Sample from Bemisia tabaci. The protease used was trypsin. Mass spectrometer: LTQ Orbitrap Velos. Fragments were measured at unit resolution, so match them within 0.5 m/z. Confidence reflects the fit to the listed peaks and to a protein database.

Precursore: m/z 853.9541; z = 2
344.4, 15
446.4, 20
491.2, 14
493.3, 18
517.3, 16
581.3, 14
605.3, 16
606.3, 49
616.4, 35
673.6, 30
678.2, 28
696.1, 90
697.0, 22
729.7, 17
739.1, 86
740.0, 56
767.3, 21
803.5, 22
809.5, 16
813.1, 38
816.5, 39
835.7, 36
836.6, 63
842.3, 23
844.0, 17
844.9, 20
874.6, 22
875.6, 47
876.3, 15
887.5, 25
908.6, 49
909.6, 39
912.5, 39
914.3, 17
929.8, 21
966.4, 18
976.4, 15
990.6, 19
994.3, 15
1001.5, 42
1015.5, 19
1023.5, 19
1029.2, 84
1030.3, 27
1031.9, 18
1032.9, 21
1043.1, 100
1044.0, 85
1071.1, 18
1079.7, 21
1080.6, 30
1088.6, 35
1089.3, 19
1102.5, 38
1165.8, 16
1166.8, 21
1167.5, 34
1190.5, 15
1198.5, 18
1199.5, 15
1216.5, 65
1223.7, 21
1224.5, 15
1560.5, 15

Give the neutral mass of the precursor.
Using (m/z − 1.00728) × 2, the mass is 1705.894 Da.

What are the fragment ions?
446.4 (y4), 517.3 (y5), 616.4 (y6), 816.5 (y8), 887.5 (y9), 1001.5 (y10), 1102.5 (y11), 1216.5 (y12), 739.1 (y14^2+), 491.2 (b4), 605.3 (b5), 1190.5 (b11), 1560.5 (b15), 1198.5 (y12-H2O), 678.2 (a6), 844.9 (precursor-H2O^2+), 1199.5 (y12-H2O iso1)

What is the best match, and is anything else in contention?
DDLFNTNASIVASIVK (prob. 99%)

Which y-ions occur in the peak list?
y4, y5, y6, y8, y9, y10, y11, y12 and y14.

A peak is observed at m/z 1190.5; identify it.
For m/z 1190.5, the assignment is b11: the first 11 residues (DDLFNTNASIV), charge 1+.

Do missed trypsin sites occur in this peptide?
Missed sites: 0.